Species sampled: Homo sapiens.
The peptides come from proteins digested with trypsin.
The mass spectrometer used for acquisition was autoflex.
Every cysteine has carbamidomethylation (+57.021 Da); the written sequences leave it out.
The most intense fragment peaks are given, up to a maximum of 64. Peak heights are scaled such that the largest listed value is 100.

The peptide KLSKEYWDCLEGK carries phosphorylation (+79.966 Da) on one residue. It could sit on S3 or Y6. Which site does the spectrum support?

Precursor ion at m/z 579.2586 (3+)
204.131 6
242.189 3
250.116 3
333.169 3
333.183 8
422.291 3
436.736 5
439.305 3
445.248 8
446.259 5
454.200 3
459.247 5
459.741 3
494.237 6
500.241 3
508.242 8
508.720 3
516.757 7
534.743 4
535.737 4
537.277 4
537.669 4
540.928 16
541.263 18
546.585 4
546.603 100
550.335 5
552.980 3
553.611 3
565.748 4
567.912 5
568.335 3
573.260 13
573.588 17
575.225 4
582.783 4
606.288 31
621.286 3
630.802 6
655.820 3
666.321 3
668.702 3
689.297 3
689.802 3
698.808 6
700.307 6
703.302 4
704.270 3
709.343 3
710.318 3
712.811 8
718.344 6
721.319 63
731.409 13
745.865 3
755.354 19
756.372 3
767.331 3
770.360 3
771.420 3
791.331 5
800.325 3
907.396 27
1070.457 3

Answer: S3 (KLS[Phospho]KEYWDCLEGK). y8^2 at 535.737, b4 at 537.277 and b5 at 666.321 can be matched with the modification on S3, but not with it on Y6.

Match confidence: 0.99
What each peak is:
- y2, 204.131
- b2, 242.189
- y3, 333.183
- b4-H3PO4, 439.305
- y4, 446.259
- y7^2, 454.200
- b7-H3PO4^2, 459.247
- b7^2, 508.242
- b8-H3PO4^2, 516.757
- y8^2, 535.737
- b4, 537.277
- p-H3PO4^3, 546.603
- b8^2, 565.748
- b5-H3PO4, 568.335
- p-H2O^3, 573.260
- p-NH3^3, 573.588
- int WDCL, 575.225
- y5, 606.288
- b5, 666.321
- y11-H3PO4^2, 698.808
- y6-H2O, 703.302
- y6, 721.319
- b6-H3PO4, 731.409
- y12-H3PO4^2, 755.354
- y7, 907.396
- y8, 1070.457